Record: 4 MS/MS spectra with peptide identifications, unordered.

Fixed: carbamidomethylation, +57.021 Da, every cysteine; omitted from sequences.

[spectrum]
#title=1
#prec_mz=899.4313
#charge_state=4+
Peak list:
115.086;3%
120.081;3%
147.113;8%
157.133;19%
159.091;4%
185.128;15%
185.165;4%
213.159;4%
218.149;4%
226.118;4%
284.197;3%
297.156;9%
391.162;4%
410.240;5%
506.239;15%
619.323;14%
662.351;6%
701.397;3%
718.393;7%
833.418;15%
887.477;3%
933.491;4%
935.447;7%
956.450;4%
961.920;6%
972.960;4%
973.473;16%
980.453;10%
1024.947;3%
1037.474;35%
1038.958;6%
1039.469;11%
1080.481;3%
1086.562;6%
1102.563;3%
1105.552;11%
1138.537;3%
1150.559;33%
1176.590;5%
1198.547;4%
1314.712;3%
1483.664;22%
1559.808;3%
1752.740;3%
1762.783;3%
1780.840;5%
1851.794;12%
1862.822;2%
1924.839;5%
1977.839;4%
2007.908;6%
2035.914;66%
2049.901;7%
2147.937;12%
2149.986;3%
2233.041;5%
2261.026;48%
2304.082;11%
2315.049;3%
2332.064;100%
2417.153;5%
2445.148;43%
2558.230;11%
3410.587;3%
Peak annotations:
m/z 147.113: y1 +K
m/z 218.149: y2 +A
m/z 506.239: y4 +CQ
m/z 619.323: y5 +I
m/z 718.393: y6 +V
m/z 833.418: y7 +D
m/z 980.453: y8 +M[+15.9949]
m/z 1037.474: y9 +G
m/z 1150.559: y10 +L
m/z 3410.587: y30
m/z 185.128: b2 +AI
m/z 284.197: b3 +V
m/z 956.450: b9
m/z 961.920: b17 2+
m/z 2035.914: b18 +I
m/z 2261.026: b20 +PQ
m/z 2332.064: b21 +A
m/z 2445.148: b22 +I
m/z 2558.230: b23 +L
m/z 973.473: y9-CH4SO
m/z 1086.562: y10-CH4SO
m/z 972.960: y17-NH3 2+
m/z 2315.049: b21-NH3
m/z 157.133: a2
m/z 2007.908: a18
m/z 2233.041: a20
m/z 2304.082: a21
m/z 2417.153: a22
m/z 185.165: internal IV-CO
m/z 213.159: internal IV
m/z 226.118: internal PQ
m/z 297.156: internal PQA
m/z 410.240: internal IPQA
m/z 120.081: immonium F
Sequence: AIVDSGFEHPSEVQHECIPQAILGM[+15.9949]DVICQAK (very high)
Formula: C154H244N42O51S3
Explained intensity: 76%
Observed mass: 3593.696 Da
Stretches of unproven order: A1-I2, D4-H9, P10-C17, P19-Q20, C29-Q30

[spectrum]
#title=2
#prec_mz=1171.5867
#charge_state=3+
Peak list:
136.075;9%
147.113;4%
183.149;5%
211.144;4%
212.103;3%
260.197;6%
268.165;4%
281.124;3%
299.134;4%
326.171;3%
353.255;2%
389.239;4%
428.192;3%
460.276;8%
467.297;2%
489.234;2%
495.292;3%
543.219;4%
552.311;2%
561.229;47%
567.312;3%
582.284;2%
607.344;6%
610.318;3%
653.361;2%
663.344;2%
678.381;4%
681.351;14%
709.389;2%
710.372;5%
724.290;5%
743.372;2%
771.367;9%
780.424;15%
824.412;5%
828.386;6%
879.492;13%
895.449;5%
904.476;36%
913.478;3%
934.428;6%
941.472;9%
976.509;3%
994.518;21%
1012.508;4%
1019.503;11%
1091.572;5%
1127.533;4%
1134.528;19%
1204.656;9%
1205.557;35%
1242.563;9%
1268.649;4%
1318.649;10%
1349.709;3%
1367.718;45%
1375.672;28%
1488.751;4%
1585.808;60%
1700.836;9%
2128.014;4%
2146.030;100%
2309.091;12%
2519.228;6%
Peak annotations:
m/z 147.113: y1 +K
m/z 260.197: y2 +L
m/z 389.239: y3 +E
m/z 460.276: y4 +A
m/z 607.344: y5 +F
m/z 678.381: y6 +A
m/z 904.476: y8 +PE
m/z 1019.503: y9 +D
m/z 1134.528: y10 +D
m/z 1205.557: y11 +A
m/z 1318.649: y12 +L
m/z 1375.672: y13 +G
m/z 1488.751: y14 +L
m/z 1585.808: y15 +P
m/z 1700.836: y16 +D
m/z 2146.030: y21
m/z 2309.091: y22 +Y
m/z 2519.228: y24 +PL
m/z 495.292: b6
m/z 552.311: b7 +G
m/z 681.351: b8 +E
m/z 780.424: b9 +V
m/z 879.492: b10 +V
m/z 994.518: b11 +D
m/z 1091.572: b12 +P
m/z 1204.656: b13 +L
m/z 1367.718: b14 +Y
m/z 2128.014: y21-H2O
m/z 663.344: b8-H2O
m/z 976.509: b11-H2O
m/z 1349.709: b14-H2O
m/z 467.297: a6
m/z 653.361: a8
m/z 183.149: internal PL-CO
m/z 211.144: internal PL
m/z 212.103: internal GGP
m/z 268.165: internal GPL
m/z 299.134: internal PGGS
m/z 326.171: internal DPL
m/z 489.234: internal DPLY
m/z 561.229: internal PGGSFD
m/z 567.312: internal PLGLAD
m/z 136.075: immonium Y
Sequence: VAGGPLGEVVDPLYPGGSFDPLGLADDPEAFAELK (very high)
Formula: C161H242N36O52
Explained intensity: 86%
Observed mass: 3511.738 Da
Stretches of unproven order: V1-L6, P15-F19, P28-E29

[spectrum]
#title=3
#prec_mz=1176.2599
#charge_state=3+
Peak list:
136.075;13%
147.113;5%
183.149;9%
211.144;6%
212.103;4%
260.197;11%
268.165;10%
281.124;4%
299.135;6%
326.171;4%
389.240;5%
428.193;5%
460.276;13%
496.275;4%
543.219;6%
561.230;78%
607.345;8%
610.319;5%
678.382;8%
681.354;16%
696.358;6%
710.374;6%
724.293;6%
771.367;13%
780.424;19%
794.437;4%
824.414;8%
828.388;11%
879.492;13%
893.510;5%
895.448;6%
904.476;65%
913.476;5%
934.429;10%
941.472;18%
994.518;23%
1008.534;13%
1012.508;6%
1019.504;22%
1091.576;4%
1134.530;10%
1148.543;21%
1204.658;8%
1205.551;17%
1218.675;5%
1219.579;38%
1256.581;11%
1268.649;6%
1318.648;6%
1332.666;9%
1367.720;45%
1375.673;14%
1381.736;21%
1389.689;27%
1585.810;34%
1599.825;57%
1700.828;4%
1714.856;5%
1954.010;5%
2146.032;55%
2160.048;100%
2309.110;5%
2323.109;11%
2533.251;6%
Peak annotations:
m/z 147.113: y1 +K
m/z 260.197: y2 +L
m/z 389.240: y3 +E
m/z 460.276: y4 +A
m/z 607.345: y5 +F
m/z 678.382: y6 +A
m/z 904.476: y8 +PE
m/z 1019.504: y9 +D
m/z 1148.543: y10 +E
m/z 1219.579: y11 +A
m/z 1332.666: y12 +L
m/z 1389.689: y13 +G
m/z 1599.825: y15 +PL
m/z 1714.856: y16 +D
m/z 2160.048: y21
m/z 2323.109: y22 +Y
m/z 2533.251: y24 +PL
m/z 681.354: b8
m/z 780.424: b9 +V
m/z 879.492: b10 +V
m/z 994.518: b11 +D
m/z 1091.576: b12 +P
m/z 1204.658: b13 +L
m/z 1367.720: b14 +Y
m/z 183.149: internal PL-CO
m/z 211.144: internal PL
m/z 212.103: internal GGP
m/z 268.165: internal GPL
m/z 299.135: internal PGGS
m/z 326.171: internal DPL
m/z 496.275: internal PLGEV
m/z 561.230: internal PGGSFD
m/z 136.075: immonium Y
Sequence: VAGGPLGEVVDPLYPGGSFDPLGLAEDPEAFAELK (very high)
Formula: C162H244N36O52
Explained intensity: 67%
Observed mass: 3525.758 Da
Stretches of unproven order: V1-E8, P15-F19, P21-L22, P28-E29

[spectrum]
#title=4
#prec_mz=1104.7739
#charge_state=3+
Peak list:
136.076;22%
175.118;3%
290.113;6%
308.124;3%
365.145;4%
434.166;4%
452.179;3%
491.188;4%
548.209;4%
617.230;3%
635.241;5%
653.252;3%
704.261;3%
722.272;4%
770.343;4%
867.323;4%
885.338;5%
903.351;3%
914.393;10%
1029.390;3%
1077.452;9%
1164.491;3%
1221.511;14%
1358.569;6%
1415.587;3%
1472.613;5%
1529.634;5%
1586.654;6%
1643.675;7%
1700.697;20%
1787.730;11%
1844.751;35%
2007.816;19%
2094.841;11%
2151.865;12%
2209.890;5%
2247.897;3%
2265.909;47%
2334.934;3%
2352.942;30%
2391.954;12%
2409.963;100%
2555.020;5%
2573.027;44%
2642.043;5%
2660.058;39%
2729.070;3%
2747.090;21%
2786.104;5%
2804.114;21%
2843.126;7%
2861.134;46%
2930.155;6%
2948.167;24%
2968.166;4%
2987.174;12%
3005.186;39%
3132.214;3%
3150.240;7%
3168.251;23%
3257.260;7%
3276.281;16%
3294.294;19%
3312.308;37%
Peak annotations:
m/z 175.118: y1 +R
m/z 770.343: y8
m/z 914.393: y10 +GS
m/z 1077.452: y11 +Y
m/z 1164.491: y12 +S
m/z 1221.511: y13 +G
m/z 1358.569: y14 +H
m/z 1415.587: y15 +G
m/z 1472.613: y16 +G
m/z 1529.634: y17 +G
m/z 1586.654: y18 +G
m/z 1643.675: y19 +G
m/z 1700.697: y20 +G
m/z 1787.730: y21 +S
m/z 1844.751: y22 +G
m/z 2007.816: y23 +Y
m/z 2094.841: y24 +S
m/z 2151.865: y25 +G
m/z 2265.909: y27 +GG
m/z 2352.942: y28 +S
m/z 2409.963: y29 +G
m/z 2573.027: y30 +Y
m/z 2660.058: y31 +S
m/z 2747.090: y32 +S
m/z 2804.114: y33 +G
m/z 2948.167: y35 +SG
m/z 3005.186: y36 +G
m/z 3168.251: y37 +Y
m/z 308.124: b3 +GSY
m/z 365.145: b4 +G
m/z 452.179: b5 +S
m/z 653.252: b8 +GGS
m/z 903.351: b10 +SY
m/z 2247.897: y27-H2O
m/z 2334.934: y28-H2O
m/z 2391.954: y29-H2O
m/z 2555.020: y30-H2O
m/z 2642.043: y31-H2O
m/z 2729.070: y32-H2O
m/z 2786.104: y33-H2O
m/z 2930.155: y35-H2O
m/z 2987.174: y36-H2O
m/z 3150.240: y37-H2O
m/z 290.113: b3-H2O
m/z 434.166: b5-H2O
m/z 491.188: b6-H2O
m/z 548.209: b7-H2O
m/z 635.241: b8-H2O
m/z 722.272: b9-H2O
m/z 885.338: b10-H2O
m/z 1029.390: b12-H2O
m/z 3312.308: precursor
m/z 136.076: immonium Y
Sequence: GSYGSGGSSYGSGGGSYGSGGGGGGHGSYGSGSSSGGYR (very high)
Formula: C133H186N44O57
Explained intensity: 87%
Protein: Keratin, type II cytoskeletal 1 (KRT1, P04264)
Protein positions: 550-588
Observed mass: 3311.300 Da
Stretches of unproven order: G1-S2, G30-S31, G32-Y38

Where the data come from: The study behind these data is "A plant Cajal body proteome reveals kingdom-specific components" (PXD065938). The biological material was derived from Nicotiana benthamiana. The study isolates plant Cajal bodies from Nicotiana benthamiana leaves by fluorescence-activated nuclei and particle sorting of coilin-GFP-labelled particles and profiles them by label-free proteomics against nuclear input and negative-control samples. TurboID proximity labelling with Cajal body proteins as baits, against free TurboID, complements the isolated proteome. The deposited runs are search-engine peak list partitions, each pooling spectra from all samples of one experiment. The protease used was trypsin. Where isotope peaks gave a fragment's charge, it was converted to its singly charged m/z.